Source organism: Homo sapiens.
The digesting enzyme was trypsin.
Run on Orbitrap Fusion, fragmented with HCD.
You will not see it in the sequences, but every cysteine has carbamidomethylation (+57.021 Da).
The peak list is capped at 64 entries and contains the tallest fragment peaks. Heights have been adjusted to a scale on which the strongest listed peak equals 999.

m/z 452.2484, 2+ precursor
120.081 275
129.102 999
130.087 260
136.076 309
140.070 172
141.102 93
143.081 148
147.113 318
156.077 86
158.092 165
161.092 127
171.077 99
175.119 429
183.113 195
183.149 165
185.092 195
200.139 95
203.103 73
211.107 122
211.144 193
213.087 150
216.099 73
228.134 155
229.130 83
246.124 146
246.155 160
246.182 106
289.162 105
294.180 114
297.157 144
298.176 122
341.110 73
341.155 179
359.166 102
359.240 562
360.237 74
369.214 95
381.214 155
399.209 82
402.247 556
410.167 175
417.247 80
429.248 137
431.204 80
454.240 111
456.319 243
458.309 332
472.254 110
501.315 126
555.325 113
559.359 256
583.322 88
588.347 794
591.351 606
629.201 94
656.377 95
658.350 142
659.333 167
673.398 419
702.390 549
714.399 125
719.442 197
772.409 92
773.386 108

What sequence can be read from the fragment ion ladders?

Precursor record: m/z 452.2484 | charge 2+ | neutral mass 902.482 Da.

We read the y series from the C-terminus, starting from water plus a proton (19.018):
y1 175.119: +156.101 = R
y2 246.155: +71.036 = A
y3 359.240: +113.085 = L/I
y4 458.309: +99.069 = V
y5 559.359: +101.050 = T
y6 673.398: +114.039 = N
Gap between the last y ion and the whole peptide (MH+): 230.09 = a gap, perhaps E + T, or M + V

Result: {230.09}NTVLAR, incomplete where a mass is shown. L = Leu or Ile.

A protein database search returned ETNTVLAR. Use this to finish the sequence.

- ET: calculated 230.090, observed 230.09
Whole peptide: calculated 902.482 Da, measured 902.482.

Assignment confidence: confident, 99%
Marked peaks: [(359.240, "y3"), (175.119, "y1"), (673.398, "y6"), (458.309, "y4"), (559.359, "y5"), (158.092, "y1-NH3"), (246.155, "y2"), (213.087, "b2-H2O"), (656.377, "y6-NH3"), (229.130, "y2-NH3"), (203.103, "a2")]